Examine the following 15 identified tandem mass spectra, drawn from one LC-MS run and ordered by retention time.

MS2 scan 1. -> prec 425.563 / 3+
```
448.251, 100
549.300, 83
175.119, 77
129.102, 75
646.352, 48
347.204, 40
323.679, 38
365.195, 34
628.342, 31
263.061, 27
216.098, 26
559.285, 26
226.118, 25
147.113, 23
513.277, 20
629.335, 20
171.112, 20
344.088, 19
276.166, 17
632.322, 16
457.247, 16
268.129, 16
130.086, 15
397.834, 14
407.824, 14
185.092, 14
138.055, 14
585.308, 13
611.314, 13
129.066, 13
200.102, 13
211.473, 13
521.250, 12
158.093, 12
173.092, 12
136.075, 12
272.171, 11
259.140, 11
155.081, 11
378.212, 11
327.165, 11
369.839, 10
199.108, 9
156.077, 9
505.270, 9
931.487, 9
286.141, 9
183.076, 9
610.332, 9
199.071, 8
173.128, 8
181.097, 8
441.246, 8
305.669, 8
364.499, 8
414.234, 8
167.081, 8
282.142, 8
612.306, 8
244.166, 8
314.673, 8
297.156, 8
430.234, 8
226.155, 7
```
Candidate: TNKPSTPTTATR
Reliability: very high, 99%
Modifications: none
Elemental formula: C52H91N17O20
Calculated mass: 1273.6626 Da
Matched intensity: 57%
Bond coverage: 9 of 11
Neutral mass: 1273.667 Da
Fragment matches: 155.081 [int. TA-H2O] | 158.093 [y1-NH3] | 167.081 [int. PS-H2O] | 171.112 [int. TP-CO] | 173.092 [int. TA] | 175.119 [y1] | 181.097 [int. TP-H2O] | 185.092 [int. PS] | 199.071 [b2-NH3] | 199.108 [int. TP] | 216.098 [b2] | 226.155 [int. KP] | 259.140 [y2-NH3] | 268.129 [int. PST-H2O] | 276.166 [y2] | 286.141 [int. PST] | 314.673 [y6-H2O++] | 323.679 [y6++] | 327.165 [b3-NH3] | 347.204 [y3] | 365.195 [y7-H2O++] | 414.234 [int. KPST] | 441.246 [b4] | 448.251 [y4] | 549.300 [y5] | 611.314 [b6-H2O] | 628.342 [y6-H2O] | 646.352 [y6] | 931.487 [y9]

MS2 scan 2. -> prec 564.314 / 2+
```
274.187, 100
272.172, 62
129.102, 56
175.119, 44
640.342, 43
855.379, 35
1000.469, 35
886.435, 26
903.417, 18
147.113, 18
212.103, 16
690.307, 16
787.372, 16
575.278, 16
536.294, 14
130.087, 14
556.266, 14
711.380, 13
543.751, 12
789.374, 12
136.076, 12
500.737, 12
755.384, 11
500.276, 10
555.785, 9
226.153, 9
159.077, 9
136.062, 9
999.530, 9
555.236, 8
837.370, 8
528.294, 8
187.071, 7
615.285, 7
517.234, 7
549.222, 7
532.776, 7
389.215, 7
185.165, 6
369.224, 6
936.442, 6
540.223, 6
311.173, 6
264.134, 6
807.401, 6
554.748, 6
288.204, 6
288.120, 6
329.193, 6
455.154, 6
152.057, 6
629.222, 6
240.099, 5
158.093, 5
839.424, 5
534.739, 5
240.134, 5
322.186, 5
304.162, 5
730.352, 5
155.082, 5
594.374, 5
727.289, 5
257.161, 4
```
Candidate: KLVGSDQAPGR
Reliability: very high, 99%
Modifications: none
Elemental formula: C47H82N16O16
Calculated mass: 1126.6095 Da
Matched intensity: 15%
Bond coverage: 7 of 10
Neutral mass: 1126.613 Da
Fragment matches: 158.093 [y1-NH3] | 175.119 [y1] | 329.193 [y3] | 528.294 [y5] | 711.380 [b7-NH3] | 730.352 [y7] | 787.372 [y8] | 886.435 [y9] | 999.530 [y10]

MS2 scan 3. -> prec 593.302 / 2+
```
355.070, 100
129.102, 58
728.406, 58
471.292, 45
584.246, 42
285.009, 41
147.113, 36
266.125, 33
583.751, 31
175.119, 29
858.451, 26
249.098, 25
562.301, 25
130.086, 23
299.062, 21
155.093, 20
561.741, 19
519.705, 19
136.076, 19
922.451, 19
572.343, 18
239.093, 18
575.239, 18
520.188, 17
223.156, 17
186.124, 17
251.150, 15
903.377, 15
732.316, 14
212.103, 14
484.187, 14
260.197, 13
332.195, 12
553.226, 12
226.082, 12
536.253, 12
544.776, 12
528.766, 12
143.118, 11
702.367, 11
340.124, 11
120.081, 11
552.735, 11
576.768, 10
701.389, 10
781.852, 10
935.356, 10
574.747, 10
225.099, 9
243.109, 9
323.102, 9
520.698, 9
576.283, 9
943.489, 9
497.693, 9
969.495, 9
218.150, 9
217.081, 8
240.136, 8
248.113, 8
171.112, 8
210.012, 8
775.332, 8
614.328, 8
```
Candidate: QNNQETPNLK
Reliability: high, 90%
Modifications: none
Elemental formula: C48H80N16O19
Calculated mass: 1184.5786 Da
Matched intensity: 21%
Bond coverage: 6 of 9
Neutral mass: 1184.589 Da
Fragment matches: 129.102 [y1-H2O] | 130.086 [y1-NH3] | 147.113 [y1] | 225.099 [b2-H2O] | 226.082 [b2-NH3] | 243.109 [b2] | 260.197 [y2] | 340.124 [b3-NH3] | 471.292 [y4] | 572.343 [y5] | 701.389 [y6] | 943.489 [y8]

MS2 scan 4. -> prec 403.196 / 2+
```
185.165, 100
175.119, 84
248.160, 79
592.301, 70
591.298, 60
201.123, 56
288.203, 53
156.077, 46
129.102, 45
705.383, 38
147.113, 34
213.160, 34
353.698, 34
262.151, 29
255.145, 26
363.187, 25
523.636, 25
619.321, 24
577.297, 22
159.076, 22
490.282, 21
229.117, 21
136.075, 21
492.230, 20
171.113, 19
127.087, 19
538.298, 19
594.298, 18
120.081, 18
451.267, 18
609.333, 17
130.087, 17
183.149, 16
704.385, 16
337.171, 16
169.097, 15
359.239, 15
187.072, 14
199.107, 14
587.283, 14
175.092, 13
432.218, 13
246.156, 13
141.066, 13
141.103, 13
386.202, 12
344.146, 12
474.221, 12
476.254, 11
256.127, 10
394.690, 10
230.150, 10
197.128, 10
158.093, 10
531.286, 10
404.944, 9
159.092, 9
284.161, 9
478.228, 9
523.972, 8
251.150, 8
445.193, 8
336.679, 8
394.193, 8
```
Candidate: GEEMIAR
Reliability: high, 90%
Modifications: none
Elemental formula: C32H56N10O12S
Calculated mass: 804.3800 Da
Matched intensity: 15%
Bond coverage: 5 of 6
Neutral mass: 804.377 Da
Fragment matches: 158.093 [y1-NH3] | 159.076 [a2] | 175.119 [y1] | 187.072 [b2] | 246.156 [y2] | 359.239 [y3] | 394.193 [prec-H2O++] | 394.690 [prec-NH3++] | 490.282 [y4] | 619.321 [y5]

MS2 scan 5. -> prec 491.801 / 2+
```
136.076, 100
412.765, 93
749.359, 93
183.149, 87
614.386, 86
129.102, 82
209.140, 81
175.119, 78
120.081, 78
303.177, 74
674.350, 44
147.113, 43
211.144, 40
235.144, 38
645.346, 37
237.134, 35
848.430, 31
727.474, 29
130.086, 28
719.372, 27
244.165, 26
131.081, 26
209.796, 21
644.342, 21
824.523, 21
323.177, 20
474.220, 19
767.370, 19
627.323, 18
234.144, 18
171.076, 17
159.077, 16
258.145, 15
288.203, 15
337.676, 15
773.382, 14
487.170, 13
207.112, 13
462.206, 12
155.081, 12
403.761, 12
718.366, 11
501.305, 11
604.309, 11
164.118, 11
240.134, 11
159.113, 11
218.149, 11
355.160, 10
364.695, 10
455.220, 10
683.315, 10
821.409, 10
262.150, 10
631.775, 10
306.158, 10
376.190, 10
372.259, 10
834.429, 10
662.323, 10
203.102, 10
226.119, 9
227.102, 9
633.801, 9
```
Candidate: SAPILEKPK
Reliability: very high, 99%
Modifications: none
Elemental formula: C45H79N11O13
Calculated mass: 981.5859 Da
Matched intensity: 27%
Bond coverage: 7 of 8
Neutral mass: 981.587 Da
Fragment matches: 129.102 [y1-H2O] | 130.086 [y1-NH3] | 131.081 [a2] | 147.113 [y1] | 159.077 [b2] | 244.165 [y2] | 372.259 [y3] | 403.761 [y7-H2O++] | 412.765 [y7++] | 501.305 [y4] | 614.386 [y5] | 727.474 [y6] | 824.523 [y7]

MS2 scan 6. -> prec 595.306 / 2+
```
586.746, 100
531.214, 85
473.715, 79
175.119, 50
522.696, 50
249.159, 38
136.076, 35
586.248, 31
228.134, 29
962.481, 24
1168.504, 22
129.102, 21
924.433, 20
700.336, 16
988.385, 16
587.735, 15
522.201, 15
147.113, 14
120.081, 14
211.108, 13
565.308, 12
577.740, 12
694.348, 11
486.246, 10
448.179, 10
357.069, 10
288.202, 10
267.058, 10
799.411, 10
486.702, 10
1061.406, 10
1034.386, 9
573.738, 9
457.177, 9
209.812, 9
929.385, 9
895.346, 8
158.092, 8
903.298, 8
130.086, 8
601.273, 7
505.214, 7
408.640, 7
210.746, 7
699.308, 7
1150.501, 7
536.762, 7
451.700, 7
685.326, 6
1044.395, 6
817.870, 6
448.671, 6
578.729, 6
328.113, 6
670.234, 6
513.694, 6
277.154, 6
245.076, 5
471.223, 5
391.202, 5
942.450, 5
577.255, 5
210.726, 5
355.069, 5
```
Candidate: VQYVVDHAMK
Reliability: very high, 99%
Modifications: none
Elemental formula: C53H84N14O15S
Calculated mass: 1188.5961 Da
Matched intensity: 20%
Bond coverage: 6 of 9
Neutral mass: 1188.597 Da
Fragment matches: 129.102 [y1-H2O] | 130.086 [y1-NH3] | 136.076 [immonium Y] | 147.113 [y1] | 211.108 [b2-NH3] | 228.134 [b2] | 391.202 [b3] | 486.246 [y4] | 536.762 [y9-H2O++] | 601.273 [y5] | 700.336 [y6] | 799.411 [y7] | 962.481 [y8]

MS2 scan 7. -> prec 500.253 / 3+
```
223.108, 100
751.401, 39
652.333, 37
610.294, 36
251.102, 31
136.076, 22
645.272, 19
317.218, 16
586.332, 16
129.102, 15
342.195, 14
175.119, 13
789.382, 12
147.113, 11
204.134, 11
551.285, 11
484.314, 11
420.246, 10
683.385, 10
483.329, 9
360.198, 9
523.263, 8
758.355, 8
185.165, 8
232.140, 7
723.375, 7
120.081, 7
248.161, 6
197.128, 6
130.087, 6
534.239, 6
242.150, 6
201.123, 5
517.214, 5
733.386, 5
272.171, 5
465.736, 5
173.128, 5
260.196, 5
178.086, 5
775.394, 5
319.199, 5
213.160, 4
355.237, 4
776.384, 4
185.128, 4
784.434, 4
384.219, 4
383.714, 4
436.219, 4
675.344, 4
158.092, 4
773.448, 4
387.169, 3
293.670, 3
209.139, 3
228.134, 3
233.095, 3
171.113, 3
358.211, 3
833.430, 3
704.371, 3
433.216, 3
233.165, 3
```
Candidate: EGPNHQLISYQGR
Reliability: very high, 99%
Modifications: none
Elemental formula: C64H99N21O21
Calculated mass: 1497.7324 Da
Matched intensity: 22%
Bond coverage: 6 of 12
Neutral mass: 1497.737 Da
Fragment matches: 136.076 [immonium Y] | 158.092 [y1-NH3] | 175.119 [y1] | 232.140 [y2] | 355.237 [int. QLI] | 360.198 [y3] | 517.214 [b5-H2O] | 523.263 [y4] | 610.294 [y5] | 645.272 [b6-H2O] | 723.375 [y6] | 758.355 [b7-H2O]

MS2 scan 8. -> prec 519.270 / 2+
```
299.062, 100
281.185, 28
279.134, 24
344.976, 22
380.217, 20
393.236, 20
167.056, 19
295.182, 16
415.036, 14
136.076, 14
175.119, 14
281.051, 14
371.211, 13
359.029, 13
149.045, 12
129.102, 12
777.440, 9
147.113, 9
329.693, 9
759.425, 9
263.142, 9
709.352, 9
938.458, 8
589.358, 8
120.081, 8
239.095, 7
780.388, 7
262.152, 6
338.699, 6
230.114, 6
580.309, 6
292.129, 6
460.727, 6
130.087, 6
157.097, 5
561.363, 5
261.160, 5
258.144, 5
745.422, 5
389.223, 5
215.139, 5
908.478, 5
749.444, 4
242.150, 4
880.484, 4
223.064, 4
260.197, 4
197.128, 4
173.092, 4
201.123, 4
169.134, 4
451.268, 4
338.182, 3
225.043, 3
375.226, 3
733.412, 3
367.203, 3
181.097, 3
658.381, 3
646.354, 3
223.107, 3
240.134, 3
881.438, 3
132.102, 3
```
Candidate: KEAEIEYR
Reliability: high, 90%
Modifications: none
Elemental formula: C45H72N12O16
Calculated mass: 1036.5189 Da
Matched intensity: 10%
Bond coverage: 5 of 7
Neutral mass: 1036.525 Da
Fragment matches: 136.076 [immonium Y] | 175.119 [y1] | 240.134 [b2-H2O] | 258.144 [b2] | 338.182 [y2] | 580.309 [y4] | 709.352 [y5] | 780.388 [y6]

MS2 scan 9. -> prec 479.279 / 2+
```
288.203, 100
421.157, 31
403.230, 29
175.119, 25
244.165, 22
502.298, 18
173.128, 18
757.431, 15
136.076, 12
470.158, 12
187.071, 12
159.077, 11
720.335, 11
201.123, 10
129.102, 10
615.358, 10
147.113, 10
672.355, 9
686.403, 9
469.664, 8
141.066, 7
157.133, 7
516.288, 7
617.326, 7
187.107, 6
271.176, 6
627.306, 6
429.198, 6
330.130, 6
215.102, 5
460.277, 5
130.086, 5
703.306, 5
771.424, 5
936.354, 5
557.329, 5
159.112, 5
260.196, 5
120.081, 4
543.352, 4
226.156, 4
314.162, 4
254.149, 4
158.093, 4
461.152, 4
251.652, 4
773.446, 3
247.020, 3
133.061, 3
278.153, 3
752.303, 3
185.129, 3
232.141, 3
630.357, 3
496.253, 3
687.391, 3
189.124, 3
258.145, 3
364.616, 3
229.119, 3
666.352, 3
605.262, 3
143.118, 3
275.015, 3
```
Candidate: SIGALNQVR
Reliability: high, 90%
Modifications: none
Elemental formula: C40H72N14O13
Calculated mass: 956.5403 Da
Matched intensity: 15%
Bond coverage: 4 of 8
Neutral mass: 956.543 Da
Fragment matches: 158.093 [y1-NH3] | 173.128 [a2] | 175.119 [y1] | 201.123 [b2] | 258.145 [b3] | 516.288 [y4] | 666.352 [b7-H2O] | 757.431 [y7]

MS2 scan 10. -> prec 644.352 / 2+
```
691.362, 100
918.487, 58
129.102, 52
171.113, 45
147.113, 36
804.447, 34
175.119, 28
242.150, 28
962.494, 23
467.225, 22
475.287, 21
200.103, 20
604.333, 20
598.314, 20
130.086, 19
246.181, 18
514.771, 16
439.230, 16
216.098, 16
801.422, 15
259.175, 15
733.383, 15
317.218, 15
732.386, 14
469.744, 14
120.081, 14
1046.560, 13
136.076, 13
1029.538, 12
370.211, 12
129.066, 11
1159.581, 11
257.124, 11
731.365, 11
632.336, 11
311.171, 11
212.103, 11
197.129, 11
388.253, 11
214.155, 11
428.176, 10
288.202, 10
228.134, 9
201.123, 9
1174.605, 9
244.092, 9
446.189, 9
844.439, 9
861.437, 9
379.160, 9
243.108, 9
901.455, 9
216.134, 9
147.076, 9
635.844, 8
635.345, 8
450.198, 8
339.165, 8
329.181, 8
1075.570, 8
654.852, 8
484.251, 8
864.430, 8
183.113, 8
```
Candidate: KSDLIQDEALR
Reliability: high, 90%
Modifications: none
Elemental formula: C54H94N16O20
Calculated mass: 1286.6830 Da
Matched intensity: 9%
Bond coverage: 6 of 10
Neutral mass: 1286.689 Da
Fragment matches: 175.119 [y1] | 216.134 [b2] | 288.202 [y2] | 635.345 [prec-H2O++] | 635.844 [prec-NH3++] | 731.365 [y6] | 844.439 [y7] | 1159.581 [y10]

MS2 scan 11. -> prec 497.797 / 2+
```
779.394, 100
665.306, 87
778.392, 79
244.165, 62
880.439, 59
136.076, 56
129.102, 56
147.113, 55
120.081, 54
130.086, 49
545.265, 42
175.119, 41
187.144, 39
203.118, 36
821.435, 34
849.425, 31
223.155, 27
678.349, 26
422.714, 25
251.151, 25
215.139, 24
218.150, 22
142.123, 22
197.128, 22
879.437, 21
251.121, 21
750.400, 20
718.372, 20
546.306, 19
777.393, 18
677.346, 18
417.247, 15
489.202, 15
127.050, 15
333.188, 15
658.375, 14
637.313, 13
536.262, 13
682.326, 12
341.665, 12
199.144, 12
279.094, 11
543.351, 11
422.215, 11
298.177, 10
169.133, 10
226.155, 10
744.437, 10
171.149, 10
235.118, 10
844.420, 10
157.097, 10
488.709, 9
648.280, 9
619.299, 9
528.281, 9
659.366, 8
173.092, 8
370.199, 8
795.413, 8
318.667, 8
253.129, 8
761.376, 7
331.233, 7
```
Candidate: HLHFTLVK
Reliability: high, 90%
Modifications: none
Elemental formula: C48H75N13O10
Calculated mass: 993.5760 Da
Matched intensity: 19%
Bond coverage: 3 of 7
Neutral mass: 993.579 Da
Fragment matches: 120.081 [immonium F] | 129.102 [y1-H2O] | 130.086 [y1-NH3] | 147.113 [y1] | 223.155 [a2] | 251.151 [b2] | 318.667 [b5++] | 370.199 [b3-H2O] | 744.437 [y6]

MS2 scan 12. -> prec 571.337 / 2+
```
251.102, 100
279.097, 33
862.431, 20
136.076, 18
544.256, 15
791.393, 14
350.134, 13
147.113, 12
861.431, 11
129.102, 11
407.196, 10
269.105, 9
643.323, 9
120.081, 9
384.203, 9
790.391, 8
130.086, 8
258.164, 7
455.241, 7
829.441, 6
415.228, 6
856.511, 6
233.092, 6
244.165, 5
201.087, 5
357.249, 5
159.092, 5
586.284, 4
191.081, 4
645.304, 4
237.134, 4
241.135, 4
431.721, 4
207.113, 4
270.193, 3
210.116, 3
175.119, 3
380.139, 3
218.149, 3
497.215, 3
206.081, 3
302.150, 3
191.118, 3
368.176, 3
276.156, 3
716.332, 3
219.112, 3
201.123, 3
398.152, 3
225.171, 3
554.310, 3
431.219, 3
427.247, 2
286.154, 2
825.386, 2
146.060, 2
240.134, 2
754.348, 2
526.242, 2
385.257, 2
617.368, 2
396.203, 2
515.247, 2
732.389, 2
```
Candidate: WVELEKPLK
Reliability: high, 90%
Modifications: none
Elemental formula: C55H88N12O14
Calculated mass: 1140.6543 Da
Matched intensity: 14%
Bond coverage: 3 of 8
Neutral mass: 1140.659 Da
Fragment matches: 129.102 [y1-H2O] | 130.086 [y1-NH3] | 147.113 [y1] | 159.092 [immonium W] | 258.164 [a2] | 286.154 [b2] | 357.249 [y3] | 384.203 [b6-H2O++] | 856.511 [y7]
Apparently also in the isolation window: DYAFVHMEK [z=2] - 276.156 [y2] | 279.097 [b2] | 350.134 [b3] | 407.196 [y3] | 544.256 [y4] | 643.323 [y5] | 790.391 [y6] | 861.431 [y7]

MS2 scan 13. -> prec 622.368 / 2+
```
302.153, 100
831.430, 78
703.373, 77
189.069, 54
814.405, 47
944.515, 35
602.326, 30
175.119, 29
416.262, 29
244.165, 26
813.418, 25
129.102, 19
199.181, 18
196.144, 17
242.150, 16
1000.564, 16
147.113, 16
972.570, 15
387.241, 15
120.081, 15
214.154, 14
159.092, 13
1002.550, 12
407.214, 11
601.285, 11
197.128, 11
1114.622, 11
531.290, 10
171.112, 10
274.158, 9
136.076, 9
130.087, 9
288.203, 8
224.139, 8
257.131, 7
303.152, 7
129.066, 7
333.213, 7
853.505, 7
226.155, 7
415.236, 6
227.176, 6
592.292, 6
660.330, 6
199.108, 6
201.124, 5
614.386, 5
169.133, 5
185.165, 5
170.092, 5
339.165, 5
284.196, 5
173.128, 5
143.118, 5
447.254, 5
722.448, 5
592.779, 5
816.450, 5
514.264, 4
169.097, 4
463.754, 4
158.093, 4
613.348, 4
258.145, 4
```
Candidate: ILIRPEMFPK
Reliability: high, 90%
Modifications: none
Elemental formula: C59H98N14O13S
Calculated mass: 1242.7159 Da
Matched intensity: 16%
Bond coverage: 4 of 9
Neutral mass: 1242.721 Da
Fragment matches: 120.081 [immonium F] | 129.102 [y1-H2O] | 130.087 [y1-NH3] | 147.113 [y1] | 199.181 [a2] | 226.155 [y2-H2O] | 227.176 [b2] | 244.165 [y2] | 288.203 [b5-H2O++] | 853.505 [b7] | 972.570 [a8] | 1000.564 [b8]

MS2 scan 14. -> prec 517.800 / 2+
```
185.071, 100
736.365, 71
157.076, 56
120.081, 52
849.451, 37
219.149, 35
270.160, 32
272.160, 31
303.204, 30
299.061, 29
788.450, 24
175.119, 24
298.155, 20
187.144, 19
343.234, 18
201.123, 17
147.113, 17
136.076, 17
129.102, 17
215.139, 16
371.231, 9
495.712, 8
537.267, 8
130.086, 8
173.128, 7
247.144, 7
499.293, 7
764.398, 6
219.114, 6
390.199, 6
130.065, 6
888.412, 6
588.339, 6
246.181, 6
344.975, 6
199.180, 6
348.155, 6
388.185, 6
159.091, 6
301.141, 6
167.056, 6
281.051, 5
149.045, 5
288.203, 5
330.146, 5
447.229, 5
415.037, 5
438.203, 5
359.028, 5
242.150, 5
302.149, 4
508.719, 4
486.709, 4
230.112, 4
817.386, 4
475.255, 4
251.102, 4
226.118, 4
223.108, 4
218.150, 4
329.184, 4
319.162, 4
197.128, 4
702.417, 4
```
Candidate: FVSLLQEAK
Reliability: very high, 99%
Modifications: none
Elemental formula: C48H79N11O14
Calculated mass: 1033.5808 Da
Matched intensity: 22%
Bond coverage: 5 of 8
Neutral mass: 1033.585 Da
Fragment matches: 120.081 [immonium F] | 129.102 [y1-H2O] | 130.086 [y1-NH3] | 147.113 [y1] | 201.123 [y2-NH3] | 218.150 [y2] | 219.149 [a2] | 247.144 [b2] | 329.184 [y3-H2O] | 475.255 [y4] | 588.339 [y5] | 788.450 [y7]

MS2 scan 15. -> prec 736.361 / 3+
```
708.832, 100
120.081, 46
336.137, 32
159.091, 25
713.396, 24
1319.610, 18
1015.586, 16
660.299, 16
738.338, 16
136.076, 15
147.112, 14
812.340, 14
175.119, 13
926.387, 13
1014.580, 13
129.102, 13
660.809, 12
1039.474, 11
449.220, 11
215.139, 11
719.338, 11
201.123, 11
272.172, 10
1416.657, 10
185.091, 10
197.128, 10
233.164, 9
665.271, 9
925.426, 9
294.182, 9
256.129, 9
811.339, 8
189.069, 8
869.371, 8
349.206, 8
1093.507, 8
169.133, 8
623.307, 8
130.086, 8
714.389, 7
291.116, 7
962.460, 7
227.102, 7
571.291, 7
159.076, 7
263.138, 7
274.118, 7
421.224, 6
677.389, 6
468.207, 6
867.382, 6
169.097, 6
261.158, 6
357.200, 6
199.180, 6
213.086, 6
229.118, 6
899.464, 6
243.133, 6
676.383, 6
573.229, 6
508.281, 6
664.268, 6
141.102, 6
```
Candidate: GMFLISAAPPEMYEVHTASR
Reliability: high, 90%
Modifications: none
Elemental formula: C98H151N25O29S2
Calculated mass: 2206.0551 Da
Matched intensity: 39%
Bond coverage: 9 of 19
Neutral mass: 2206.061 Da
Fragment matches: 120.081 [immonium F] | 136.076 [immonium Y] | 175.119 [y1] | 189.069 [b2] | 336.137 [b3] | 421.224 [a4] | 449.220 [b4] | 571.291 [y5] | 660.299 [y11++] | 708.832 [y12++] | 962.460 [y8] | 1093.507 [y9] | 1319.610 [y11] | 1416.657 [y12]

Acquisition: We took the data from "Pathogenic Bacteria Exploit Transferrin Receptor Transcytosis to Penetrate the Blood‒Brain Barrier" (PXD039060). Derived from Homo sapiens. Experimental condition: strain: HBMEC (human brain microvascular endothelial cells). Proteolysis was carried out with trypsin. Which instrument and fragmentation? Q Exactive HF and HCD.